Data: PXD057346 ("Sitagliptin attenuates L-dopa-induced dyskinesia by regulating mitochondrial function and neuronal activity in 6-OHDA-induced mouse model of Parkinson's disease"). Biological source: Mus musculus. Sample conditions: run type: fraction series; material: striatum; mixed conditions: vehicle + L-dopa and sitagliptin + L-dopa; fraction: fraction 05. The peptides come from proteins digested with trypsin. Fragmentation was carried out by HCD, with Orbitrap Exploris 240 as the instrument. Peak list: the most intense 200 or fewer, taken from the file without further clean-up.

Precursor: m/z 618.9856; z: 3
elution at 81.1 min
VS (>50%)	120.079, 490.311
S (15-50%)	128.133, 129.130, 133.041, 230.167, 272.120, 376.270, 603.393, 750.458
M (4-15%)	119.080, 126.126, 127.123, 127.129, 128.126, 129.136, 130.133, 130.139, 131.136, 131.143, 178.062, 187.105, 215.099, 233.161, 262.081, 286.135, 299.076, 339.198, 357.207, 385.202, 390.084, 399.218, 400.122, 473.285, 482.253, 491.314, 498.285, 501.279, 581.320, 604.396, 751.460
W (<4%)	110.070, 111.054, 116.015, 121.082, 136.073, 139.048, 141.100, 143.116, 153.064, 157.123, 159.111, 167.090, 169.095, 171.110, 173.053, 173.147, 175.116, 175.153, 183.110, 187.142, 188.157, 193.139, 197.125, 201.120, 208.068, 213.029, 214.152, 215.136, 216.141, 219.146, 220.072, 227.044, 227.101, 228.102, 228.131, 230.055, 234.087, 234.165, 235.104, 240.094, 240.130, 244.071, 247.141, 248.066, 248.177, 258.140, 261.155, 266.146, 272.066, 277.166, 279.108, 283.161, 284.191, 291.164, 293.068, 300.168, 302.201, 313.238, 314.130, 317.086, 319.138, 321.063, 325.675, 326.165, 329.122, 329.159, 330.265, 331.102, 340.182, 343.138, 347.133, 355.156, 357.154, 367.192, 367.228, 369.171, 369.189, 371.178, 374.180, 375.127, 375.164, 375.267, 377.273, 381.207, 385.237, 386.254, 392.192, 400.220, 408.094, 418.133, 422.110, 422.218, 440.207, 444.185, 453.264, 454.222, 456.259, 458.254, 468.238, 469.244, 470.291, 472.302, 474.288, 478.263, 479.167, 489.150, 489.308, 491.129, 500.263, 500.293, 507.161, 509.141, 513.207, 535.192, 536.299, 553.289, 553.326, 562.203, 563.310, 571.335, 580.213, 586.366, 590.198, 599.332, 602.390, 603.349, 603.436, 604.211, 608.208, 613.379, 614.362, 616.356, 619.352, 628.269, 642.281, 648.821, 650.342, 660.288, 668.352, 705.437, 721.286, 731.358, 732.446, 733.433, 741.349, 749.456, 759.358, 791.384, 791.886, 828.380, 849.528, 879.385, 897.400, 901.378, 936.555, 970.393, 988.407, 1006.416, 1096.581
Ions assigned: 120.079 imm(F), 121.082 imm(F) M+1, 126.126 tag reporter, 127.123 tag reporter, 127.129 tag reporter, 128.126 tag reporter, 128.133 tag reporter, 129.130 tag reporter, 129.136 tag reporter, 130.133 tag reporter, 130.139 tag reporter, 131.136 tag reporter, 131.143 tag reporter, 133.041 imm(C(cam)), 143.116 internal-GL-CO, 171.110 internal-GL, 173.053 internal-DG, 187.105 a2, 187.142 internal-LT-CO, 197.125 internal-LT-H2O, 215.099 b2, 215.136 internal-LT, 219.146 internal-VF-CO, 220.072 internal-C[+57.0215]S-CO, 228.131 internal-IN, 230.055 internal-C[+57.0215]S-H2O, 230.167 whole tag, 233.161 internal-FI-CO, 234.087 internal-TC[+57.0215]-CO, 234.165 internal-FI-CO M+1, 244.071 internal-TC[+57.0215]-H2O, 247.141 internal-VF, 248.066 internal-C[+57.0215]S, 261.155 internal-FI, 262.081 internal-TC[+57.0215], 272.120 b3, 284.191 internal-GLL, 286.135 internal-DGL, 293.068 internal-C[+57.0215]C[+57.0215]-CO, 302.201 y3^2+, 321.063 internal-C[+57.0215]C[+57.0215], 329.122 internal-C[+57.0215]SV-H2O, 347.133 internal-C[+57.0215]SV, 357.154 internal-LTC[+57.0215]-H2O, 357.207 a4, 367.192 b4-H2O, 375.164 internal-LTC[+57.0215], 376.270 y1, 377.273 y1 M+1, 385.202 b4, 385.237 internal-GLLT, 390.084 internal-C[+57.0215]C[+57.0215]S-H2O, 399.218 internal-DGLL, 400.220 internal-DGLL M+1, 408.094 internal-C[+57.0215]C[+57.0215]S, 422.110 internal-TC[+57.0215]C[+57.0215], 470.291 a5, 472.302 y2-H2O, 473.285 y2-NH3, 474.288 y2-NH3 M+1, 490.311 y2, 491.314 y2 M+1, 498.285 b5, 507.161 internal-C[+57.0215]C[+57.0215]SV, 509.141 internal-TC[+57.0215]C[+57.0215]S, 535.192 internal-LTC[+57.0215]C[+57.0215], 571.335 a6, 581.320 b6-H2O, 586.366 y3-NH3, 599.332 b6, 603.393 y3, 604.396 y3 M+1, 732.446 y4-H2O, 733.433 y4-NH3, 741.349 b7-H2O, 750.458 y4, 751.460 y4 M+1, 759.358 b7, 849.528 y5, 901.378 b8-H2O, 936.555 y6, 988.407 b9-H2O, 1006.416 b9, 1096.581 y7
Peptide: VDGLLTC[+57.0215]C[+57.0215]SVFINK[+229.1629], 0.99
Modified residues: carbamidomethylation on C7, carbamidomethylation on C8 and a TMT 6/10/11-plex tag on K14 | Calculated mass: 1853.9582 Da | Precursor error: -12.5 ppm | Matched intensity: 80% | Source protein: N(G),N(G)-dimethylarginine dimethylaminohydrolase 1 (Ddah1, Q9CWS0) | Protein positions: 268-281 | Measured neutral mass: 1853.935 Da | Order taken from the database: V1-D2